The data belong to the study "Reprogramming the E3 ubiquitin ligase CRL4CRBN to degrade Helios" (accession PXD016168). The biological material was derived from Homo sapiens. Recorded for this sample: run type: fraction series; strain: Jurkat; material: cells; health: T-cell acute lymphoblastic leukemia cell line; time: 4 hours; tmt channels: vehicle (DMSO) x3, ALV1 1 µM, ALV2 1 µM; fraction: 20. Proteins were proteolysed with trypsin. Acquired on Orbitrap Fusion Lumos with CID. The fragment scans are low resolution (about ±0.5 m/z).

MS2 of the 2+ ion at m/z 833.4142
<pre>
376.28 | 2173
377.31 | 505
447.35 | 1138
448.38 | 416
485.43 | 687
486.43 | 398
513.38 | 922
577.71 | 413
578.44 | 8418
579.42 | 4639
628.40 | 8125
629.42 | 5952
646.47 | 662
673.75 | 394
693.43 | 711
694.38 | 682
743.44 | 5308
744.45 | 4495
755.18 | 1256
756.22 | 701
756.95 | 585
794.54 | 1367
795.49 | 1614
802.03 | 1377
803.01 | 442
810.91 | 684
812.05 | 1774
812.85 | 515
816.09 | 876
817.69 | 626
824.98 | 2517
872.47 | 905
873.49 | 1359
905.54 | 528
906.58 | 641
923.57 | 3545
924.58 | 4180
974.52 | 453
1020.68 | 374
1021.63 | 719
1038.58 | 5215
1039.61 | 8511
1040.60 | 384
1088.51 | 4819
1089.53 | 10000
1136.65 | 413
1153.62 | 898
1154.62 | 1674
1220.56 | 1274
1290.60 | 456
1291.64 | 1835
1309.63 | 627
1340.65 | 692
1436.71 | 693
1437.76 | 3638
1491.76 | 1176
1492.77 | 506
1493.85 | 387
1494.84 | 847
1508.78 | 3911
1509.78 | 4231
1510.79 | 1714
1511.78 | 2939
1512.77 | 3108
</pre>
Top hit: (tmt)-PWDDETDMAK(tmt)
Probability correct: 99%
PTMs: a TMT 6/10/11-plex tag on the N-terminus and a TMT 6/10/11-plex tag on K10 | Chemical formula: C67[13C]8H114N14[15N]2O24S | Theoretical neutral mass: 1664.8122 Da | Mass error: +1.0 ppm | Cleavages seen: 8 of 9 | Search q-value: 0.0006 | Protein: Elongation factor 1-beta (EEF1B2, P24534) | Residues: 148-157 | Species: Homo sapiens | Order not shown by the fragments: P1-W2
Explained peaks: 376.28 = y1, 377.31 = y1 M+1, 447.35 = y2, 448.38 = y2 M+1, 485.43 = a2, 513.38 = b2, 578.44 = y3, 628.40 = b3, 693.43 = y4, 743.44 = b4, 794.54 = y5, 872.47 = b5, 905.54 = y6-H2O, 906.58 = y6-NH3, 923.57 = y6, 1020.68 = y7-H2O, 1021.63 = y7-NH3, 1038.58 = y7, 1088.51 = b7, 1136.65 = y8-NH3, 1153.62 = y8, 1290.60 = b9